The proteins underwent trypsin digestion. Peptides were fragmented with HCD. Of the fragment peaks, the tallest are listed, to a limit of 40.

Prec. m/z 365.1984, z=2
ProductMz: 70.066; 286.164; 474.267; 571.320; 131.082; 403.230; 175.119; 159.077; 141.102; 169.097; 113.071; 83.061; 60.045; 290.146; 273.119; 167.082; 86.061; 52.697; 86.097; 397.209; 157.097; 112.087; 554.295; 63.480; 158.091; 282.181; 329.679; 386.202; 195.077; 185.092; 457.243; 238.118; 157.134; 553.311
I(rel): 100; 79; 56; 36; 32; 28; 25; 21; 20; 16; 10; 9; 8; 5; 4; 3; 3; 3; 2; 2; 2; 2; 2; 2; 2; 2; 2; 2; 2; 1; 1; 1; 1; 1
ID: ASPADLR [tentative]; else ASPALDR [speculative]
Neutral mass: 728.382 Da
Peak assignments, taking the likeliest candidate: 60.045 -> S immonium, 70.066 -> P immonium, 86.097 -> L/I immonium, 112.087 -> R-NH3 immonium, 131.082 -> a2, 141.102 -> int(PA-CO), 157.097 -> int(SP-CO), 158.091 -> y1-NH3, 159.077 -> b2, 167.082 -> int(SP-H2O), 169.097 -> int(PA), 175.119 -> y1, 185.092 -> int(SP), 238.118 -> b3-H2O, 286.164 -> y5 2+, 329.679 -> y6 2+, 386.202 -> y3-NH3, 397.209 -> int(PADL), 403.230 -> y3, 457.243 -> y4-NH3, 474.267 -> y4, 553.311 -> y5-H2O, 554.295 -> y5-NH3, 571.320 -> y5